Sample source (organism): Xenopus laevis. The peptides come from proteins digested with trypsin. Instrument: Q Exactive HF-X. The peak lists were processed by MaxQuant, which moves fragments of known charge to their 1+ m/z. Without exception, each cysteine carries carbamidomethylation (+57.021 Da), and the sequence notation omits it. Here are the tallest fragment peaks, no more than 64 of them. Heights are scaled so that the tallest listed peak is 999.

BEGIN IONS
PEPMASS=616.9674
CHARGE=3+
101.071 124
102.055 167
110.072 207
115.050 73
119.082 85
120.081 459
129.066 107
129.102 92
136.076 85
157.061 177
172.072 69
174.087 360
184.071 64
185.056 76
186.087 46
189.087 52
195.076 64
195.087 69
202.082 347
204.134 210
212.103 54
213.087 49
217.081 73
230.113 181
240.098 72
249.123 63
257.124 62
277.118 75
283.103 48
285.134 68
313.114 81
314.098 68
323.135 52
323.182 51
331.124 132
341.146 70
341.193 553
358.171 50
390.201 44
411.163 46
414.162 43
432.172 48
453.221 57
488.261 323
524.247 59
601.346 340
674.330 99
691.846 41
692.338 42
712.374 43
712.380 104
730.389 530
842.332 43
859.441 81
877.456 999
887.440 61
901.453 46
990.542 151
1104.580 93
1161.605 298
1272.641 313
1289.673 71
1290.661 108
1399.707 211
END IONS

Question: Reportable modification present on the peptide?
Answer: Negative.

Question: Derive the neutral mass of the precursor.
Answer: 1847.880 Da, calculated as (m/z − 1.00728) × 3.

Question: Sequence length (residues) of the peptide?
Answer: Number of residues: 16.

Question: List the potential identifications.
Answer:
- NSETQQGNIFELFHGK	high

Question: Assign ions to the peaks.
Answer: y7 877.456; y3 341.193; y6 730.389; imm F 120.081; a2 174.087; b2 202.082; y5 601.346; y4 488.261; y11-NH3 1272.641; y10 1161.605; y12-H2O 1399.707; y2 204.134; imm H 110.072; int TQ 230.113; imm E 102.055; y8 990.542; b3 331.124; imm Q 101.071; y6-H2O 712.380; y9 1104.580; y1-H2O 129.102; y7-H2O 859.441; b3-H2O 313.114; b2-NH3 185.056; int FE 277.118; int SE 217.081; y11 1289.673; int GN 172.072; int HG 195.087; b3-NH3 314.098; int FH 285.134; b2-H2O 184.071; int FE-CO 249.123; int QQ 257.124; int TQ-H2O 212.103; int SE-CO 189.087; y3-H2O 323.182; int TQQ 358.171; b4 432.172; int QG 186.087; int IFE 390.201; b4-H2O 414.162; b8-NH3 842.332

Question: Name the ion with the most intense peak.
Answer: It is y7 at m/z 877.456: the last 7 residues (FELFHGK), charge 1+.

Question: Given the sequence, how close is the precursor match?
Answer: The theoretical m/z is 616.9674, which gives an error of +0.1 ppm.

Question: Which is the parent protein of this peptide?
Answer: Heparin cofactor II (serpind1.L, O73839), residues 91 to 106; it is shared, with other genes numbering 1.